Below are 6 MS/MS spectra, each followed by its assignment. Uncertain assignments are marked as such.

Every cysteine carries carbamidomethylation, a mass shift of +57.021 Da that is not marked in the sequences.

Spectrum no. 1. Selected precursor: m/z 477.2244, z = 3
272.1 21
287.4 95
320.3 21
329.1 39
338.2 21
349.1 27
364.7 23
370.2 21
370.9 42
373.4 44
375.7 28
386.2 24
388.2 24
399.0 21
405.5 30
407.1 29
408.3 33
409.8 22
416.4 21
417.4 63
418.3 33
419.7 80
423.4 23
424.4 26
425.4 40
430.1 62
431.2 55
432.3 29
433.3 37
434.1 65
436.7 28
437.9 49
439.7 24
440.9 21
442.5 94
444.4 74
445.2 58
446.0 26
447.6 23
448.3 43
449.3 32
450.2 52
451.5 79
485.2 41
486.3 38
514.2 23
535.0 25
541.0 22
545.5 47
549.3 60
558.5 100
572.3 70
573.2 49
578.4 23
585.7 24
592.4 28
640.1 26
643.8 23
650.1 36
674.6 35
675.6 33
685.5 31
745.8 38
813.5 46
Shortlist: no confident match
Measured neutral mass: 1428.651 Da

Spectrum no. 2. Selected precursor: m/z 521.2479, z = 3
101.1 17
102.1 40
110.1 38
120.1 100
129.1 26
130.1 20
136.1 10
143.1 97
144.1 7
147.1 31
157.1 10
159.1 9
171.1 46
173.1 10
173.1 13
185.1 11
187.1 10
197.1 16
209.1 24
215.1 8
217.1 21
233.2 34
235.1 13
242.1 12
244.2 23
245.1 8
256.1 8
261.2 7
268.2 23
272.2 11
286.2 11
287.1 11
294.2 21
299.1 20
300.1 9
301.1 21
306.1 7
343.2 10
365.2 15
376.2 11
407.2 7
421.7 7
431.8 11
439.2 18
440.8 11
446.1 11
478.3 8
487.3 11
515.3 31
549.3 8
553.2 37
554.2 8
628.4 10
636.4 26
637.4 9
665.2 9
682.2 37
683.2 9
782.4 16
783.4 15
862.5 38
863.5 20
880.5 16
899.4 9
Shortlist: unassigned
Measured neutral mass: 1560.722 Da

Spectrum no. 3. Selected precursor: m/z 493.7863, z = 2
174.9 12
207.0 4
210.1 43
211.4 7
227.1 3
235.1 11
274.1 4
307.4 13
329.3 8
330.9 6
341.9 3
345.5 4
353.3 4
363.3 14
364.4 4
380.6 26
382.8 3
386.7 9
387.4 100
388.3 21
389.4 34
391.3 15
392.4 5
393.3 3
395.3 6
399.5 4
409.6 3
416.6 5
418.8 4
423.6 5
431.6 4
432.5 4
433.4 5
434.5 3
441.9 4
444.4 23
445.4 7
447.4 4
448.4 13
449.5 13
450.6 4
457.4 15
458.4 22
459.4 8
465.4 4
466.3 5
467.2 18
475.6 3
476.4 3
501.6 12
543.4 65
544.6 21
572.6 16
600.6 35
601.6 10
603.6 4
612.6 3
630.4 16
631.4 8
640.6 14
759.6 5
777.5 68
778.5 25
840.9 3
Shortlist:
* K[+42.0106]TDGVLRR (prob. 0.80)
Measured neutral mass: 985.558 Da
Peaks accounted for: 387.4 b3 | 388.3 b3 13C | 444.4 y3 or b4 | 543.4 y4 or b5 | 600.6 y5 | 601.6 y5 13C

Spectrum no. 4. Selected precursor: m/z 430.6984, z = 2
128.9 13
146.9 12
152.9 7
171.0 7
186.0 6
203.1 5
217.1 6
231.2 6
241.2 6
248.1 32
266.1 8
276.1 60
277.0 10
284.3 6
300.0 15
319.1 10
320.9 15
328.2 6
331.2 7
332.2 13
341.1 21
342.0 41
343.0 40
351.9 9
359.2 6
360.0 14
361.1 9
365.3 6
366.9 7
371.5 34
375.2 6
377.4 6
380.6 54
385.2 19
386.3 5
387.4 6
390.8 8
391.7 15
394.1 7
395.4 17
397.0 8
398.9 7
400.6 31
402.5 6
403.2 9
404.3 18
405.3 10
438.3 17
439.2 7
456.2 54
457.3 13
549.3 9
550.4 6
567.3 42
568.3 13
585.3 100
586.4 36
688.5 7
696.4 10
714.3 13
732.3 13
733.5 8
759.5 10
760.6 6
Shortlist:
* M[+15.9949]KDEGHK (prob. 0.60)
* M[+15.9949]KEDGHK (prob. 0.35)
The order of two neighbouring residues is in doubt.
Measured neutral mass: 859.382 Da
Peaks accounted for under the best match: 146.9 y1 | 248.1 a2 | 266.1 y2-H2O | 276.1 b2 | 341.1 y3 | 585.3 y5 | 586.4 y5 13C | 696.4 b6-H2O or y6-NH3 | 714.3 b6

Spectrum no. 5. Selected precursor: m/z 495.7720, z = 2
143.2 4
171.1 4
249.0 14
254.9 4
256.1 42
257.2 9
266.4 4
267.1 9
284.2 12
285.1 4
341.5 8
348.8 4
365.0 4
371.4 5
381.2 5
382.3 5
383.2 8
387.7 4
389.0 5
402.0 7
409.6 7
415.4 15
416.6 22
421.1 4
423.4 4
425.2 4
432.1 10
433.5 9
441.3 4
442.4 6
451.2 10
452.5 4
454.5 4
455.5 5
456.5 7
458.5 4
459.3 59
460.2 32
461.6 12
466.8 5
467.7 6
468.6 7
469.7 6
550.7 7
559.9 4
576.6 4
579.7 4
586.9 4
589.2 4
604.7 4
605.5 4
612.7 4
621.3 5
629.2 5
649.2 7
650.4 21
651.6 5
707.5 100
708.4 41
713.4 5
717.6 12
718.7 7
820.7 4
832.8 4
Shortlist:
* K[+42.0106]IGLQSM[+15.9949]R (prob. 0.75)
* [+42.0106]-KIGLQSM[+15.9949]R (prob. 0.20)
Positional isomers that this scan does not fully resolve.
Measured neutral mass: 989.529 Da
Peaks accounted for under the best match: 143.2 a1 | 256.1 a2 | 284.2 b2 | 650.4 y5 | 707.5 y6 | 708.4 y6 13C

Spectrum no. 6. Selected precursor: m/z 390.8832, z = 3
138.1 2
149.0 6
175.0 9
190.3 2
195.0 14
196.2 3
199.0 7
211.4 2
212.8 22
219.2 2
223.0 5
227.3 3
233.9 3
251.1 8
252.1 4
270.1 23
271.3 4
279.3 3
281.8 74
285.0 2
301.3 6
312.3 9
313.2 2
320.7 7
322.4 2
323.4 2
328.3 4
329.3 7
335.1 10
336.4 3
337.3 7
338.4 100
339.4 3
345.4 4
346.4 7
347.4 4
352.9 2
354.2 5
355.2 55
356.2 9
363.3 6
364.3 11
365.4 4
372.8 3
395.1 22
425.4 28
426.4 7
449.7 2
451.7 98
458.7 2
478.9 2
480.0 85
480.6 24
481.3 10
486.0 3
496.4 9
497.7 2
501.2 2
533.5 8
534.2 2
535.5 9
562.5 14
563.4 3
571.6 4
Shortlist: not identified
Measured neutral mass: 1169.628 Da

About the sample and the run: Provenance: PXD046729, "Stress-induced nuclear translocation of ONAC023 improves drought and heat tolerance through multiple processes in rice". Source organism: Oryza sativa. Data were collected on LTQ Orbitrap Velos. The fragment scans are low resolution (about ±0.5 m/z).